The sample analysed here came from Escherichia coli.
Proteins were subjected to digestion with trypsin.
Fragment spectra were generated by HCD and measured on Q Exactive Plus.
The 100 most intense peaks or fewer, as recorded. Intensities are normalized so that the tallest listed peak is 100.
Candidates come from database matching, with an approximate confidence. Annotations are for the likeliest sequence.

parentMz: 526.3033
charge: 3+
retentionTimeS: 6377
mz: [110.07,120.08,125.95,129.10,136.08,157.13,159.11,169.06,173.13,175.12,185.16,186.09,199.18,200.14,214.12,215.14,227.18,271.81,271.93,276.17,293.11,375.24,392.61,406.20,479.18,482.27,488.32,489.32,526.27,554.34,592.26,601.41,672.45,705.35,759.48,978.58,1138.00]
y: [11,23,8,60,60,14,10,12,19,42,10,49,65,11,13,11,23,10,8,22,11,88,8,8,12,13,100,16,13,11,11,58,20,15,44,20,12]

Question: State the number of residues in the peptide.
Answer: Its length is 14 residues.

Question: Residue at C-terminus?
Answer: That is arginine (R).

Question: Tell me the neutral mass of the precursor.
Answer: That works out to 1575.888 Da: (m/z − 1.00728) × 3.

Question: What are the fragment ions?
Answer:
immonium Y 136.08
y1 175.12
a2 199.18
b2 227.18
y2 276.17
int(YE) 293.11
y3 375.24
int(YEL) 406.20
int(ADYE) 479.18
y4 488.32
y4 iso1 489.32
y5 601.41
y6 672.45
b6 705.35
y7 759.48

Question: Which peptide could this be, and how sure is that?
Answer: LIADYELSALLVTR, very high, 99%

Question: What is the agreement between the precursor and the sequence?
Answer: Taking 526.3030 as the calculated m/z, the error equals +0.5 ppm.